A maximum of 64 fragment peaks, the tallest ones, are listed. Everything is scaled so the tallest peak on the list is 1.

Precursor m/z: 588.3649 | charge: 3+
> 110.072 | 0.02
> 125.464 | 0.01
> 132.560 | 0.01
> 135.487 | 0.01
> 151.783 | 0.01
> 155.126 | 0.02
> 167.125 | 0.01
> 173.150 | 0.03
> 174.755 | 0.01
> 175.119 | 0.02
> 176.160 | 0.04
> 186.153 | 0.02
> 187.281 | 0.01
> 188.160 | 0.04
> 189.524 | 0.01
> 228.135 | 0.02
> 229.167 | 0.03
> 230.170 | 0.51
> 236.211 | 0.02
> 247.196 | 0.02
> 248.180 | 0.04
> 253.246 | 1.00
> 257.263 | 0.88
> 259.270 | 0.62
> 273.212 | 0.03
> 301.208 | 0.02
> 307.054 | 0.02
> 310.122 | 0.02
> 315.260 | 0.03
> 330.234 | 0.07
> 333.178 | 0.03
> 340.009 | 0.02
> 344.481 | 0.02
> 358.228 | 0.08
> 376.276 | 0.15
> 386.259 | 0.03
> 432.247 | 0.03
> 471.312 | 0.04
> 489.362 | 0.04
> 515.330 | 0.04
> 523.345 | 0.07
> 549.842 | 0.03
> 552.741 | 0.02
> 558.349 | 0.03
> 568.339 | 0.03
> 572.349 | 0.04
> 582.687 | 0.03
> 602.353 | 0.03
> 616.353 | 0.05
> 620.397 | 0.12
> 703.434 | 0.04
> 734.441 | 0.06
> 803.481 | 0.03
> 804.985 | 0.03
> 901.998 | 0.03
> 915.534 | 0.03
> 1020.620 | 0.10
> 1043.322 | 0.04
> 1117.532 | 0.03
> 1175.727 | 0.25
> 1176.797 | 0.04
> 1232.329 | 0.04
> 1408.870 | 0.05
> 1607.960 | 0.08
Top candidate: [+229.1629]-QLK[+229.1629]SNNPFK[+229.1629], probability 90%
Modified residues: a TMT 6/10/11-plex tag on the N-terminus, a TMT 6/10/11-plex tag on K3 and a TMT 6/10/11-plex tag on K9
Monoisotopic mass: 1762.0710 Da
Mass error: +1.1 ppm
Bonds covered: 6 of 8
Order not fixed by the main ion series: K3-N5
Fragment matches:
> 110.072 | 0.02 none
> 125.464 | 0.01 none
> 132.560 | 0.01 none
> 135.487 | 0.01 none
> 151.783 | 0.01 none
> 155.126 | 0.02 none
> 167.125 | 0.01 none
> 173.150 | 0.03 none
> 174.755 | 0.01 none
> 175.119 | 0.02 none
> 176.160 | 0.04 none
> 186.153 | 0.02 none
> 187.281 | 0.01 none
> 188.160 | 0.04 none
> 189.524 | 0.01 none
> 228.135 | 0.02 none
> 229.167 | 0.03 none
> 230.170 | 0.51 tag ion
> 236.211 | 0.02 none
> 247.196 | 0.02 none
> 248.180 | 0.04 none
> 253.246 | 1.00 none
> 257.263 | 0.88 none
> 259.270 | 0.62 none
> 273.212 | 0.03 none
> 301.208 | 0.02 none
> 307.054 | 0.02 none
> 310.122 | 0.02 none
> 315.260 | 0.03 none
> 330.234 | 0.07 a1
> 333.178 | 0.03 none
> 340.009 | 0.02 none
> 344.481 | 0.02 none
> 358.228 | 0.08 b1
> 376.276 | 0.15 y1
> 386.259 | 0.03 none
> 432.247 | 0.03 none
> 471.312 | 0.04 b2
> 489.362 | 0.04 none
> 515.330 | 0.04 b5++
> 523.345 | 0.07 y2
> 549.842 | 0.03 none
> 552.741 | 0.02 none
> 558.349 | 0.03 none
> 568.339 | 0.03 none
> 572.349 | 0.04 b6++
> 582.687 | 0.03 precursor-NH3+++
> 602.353 | 0.03 none
> 616.353 | 0.05 none
> 620.397 | 0.12 y3
> 703.434 | 0.04 y8++
> 734.441 | 0.06 y4
> 803.481 | 0.03 none
> 804.985 | 0.03 none
> 901.998 | 0.03 none
> 915.534 | 0.03 none
> 1020.620 | 0.10 none
> 1043.322 | 0.04 none
> 1117.532 | 0.03 none
> 1175.727 | 0.25 none
> 1176.797 | 0.04 none
> 1232.329 | 0.04 none
> 1408.870 | 0.05 none
> 1607.960 | 0.08 none

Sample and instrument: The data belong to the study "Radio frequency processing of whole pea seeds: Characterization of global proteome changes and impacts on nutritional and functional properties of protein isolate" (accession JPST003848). Taxon: Lathyrus oleraceus subsp. oleraceus. Experimental condition: material: seed protein isolate. Digested with trypsin. Run on Q Exactive.